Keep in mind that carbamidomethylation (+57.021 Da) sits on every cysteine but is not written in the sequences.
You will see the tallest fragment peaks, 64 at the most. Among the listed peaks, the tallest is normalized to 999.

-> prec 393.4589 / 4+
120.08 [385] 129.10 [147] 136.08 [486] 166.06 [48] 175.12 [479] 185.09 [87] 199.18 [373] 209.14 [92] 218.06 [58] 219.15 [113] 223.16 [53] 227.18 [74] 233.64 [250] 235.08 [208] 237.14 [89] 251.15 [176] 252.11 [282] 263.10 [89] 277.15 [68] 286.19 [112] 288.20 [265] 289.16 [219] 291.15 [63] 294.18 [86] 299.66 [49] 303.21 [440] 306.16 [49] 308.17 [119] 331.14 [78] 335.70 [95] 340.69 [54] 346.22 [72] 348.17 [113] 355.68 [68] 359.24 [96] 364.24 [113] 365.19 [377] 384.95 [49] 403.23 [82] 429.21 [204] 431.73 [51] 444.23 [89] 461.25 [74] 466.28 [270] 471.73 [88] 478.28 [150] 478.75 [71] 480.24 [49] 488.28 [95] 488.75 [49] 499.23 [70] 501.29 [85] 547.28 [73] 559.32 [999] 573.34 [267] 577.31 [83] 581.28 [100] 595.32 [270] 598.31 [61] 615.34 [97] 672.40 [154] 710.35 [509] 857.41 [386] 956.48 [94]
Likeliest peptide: NHLLHVFDEYKR
Match probability: 99%
Other contenders: none found
Molecular formula: C72H107N21O19 | Monoisotopic mass: 1569.8052 Da | Error: +0.8 ppm | Intensity explained: 67% | Bonds covered: 10 of 11 | From protein: Annexin A4 (Anxa4, P97429) | Position in protein: 203-214 | Neutral mass: 1569.806 Da
Ion assignments: 120.08 -> immonium F | 136.08 -> immonium Y | 175.12 -> y1 | 199.18 -> internal-LL-CO | 223.16 -> internal-HL-CO | 227.18 -> internal-LL | 233.64 -> y3 2+ | 235.08 -> b2-NH3 | 251.15 -> internal-HL | 252.11 -> b2 | 263.10 -> internal-FD | 286.19 -> y2-NH3 | 289.16 -> y4-H2O 2+ | 299.66 -> b5-NH3 2+ | 303.21 -> y2 | 308.17 -> b5 2+ | 348.17 -> b3-NH3 | 355.68 -> y5 2+ | 364.24 -> internal-HLL | 365.19 -> b3 | 429.21 -> y6 2+ | 461.25 -> b4-NH3 | 466.28 -> y3 | 478.28 -> b4 | 478.75 -> y7 2+ | 480.24 -> b8-NH3 2+ | 488.75 -> b8 2+ | 499.23 -> internal-HVFD | 501.29 -> internal-HLLH | 547.28 -> y8 2+ | 577.31 -> y4-H2O | 595.32 -> y4 | 598.31 -> b5-NH3 | 615.34 -> b5 | 710.35 -> y5 | 857.41 -> y6 | 956.48 -> y7

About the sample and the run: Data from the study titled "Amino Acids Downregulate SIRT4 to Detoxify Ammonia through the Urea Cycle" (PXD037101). In terms of species, the sample is from Mus musculus. The study asks how amino acids regulate ammonia removal and shows that SIRT4 removes lysine carbamylation from ornithine transcarbamylase (OTC K307) to inactivate it. These two runs are carbamyl-lysine-enriched peptide analyses of mouse liver, used to screen for carbamylated proteins. Recorded for this sample: material: liver; extract: carbamyl-lysine peptide immunoenrichment. The sample was digested using trypsin. Precursors were fragmented using HCD; instrument: Orbitrap Fusion Lumos.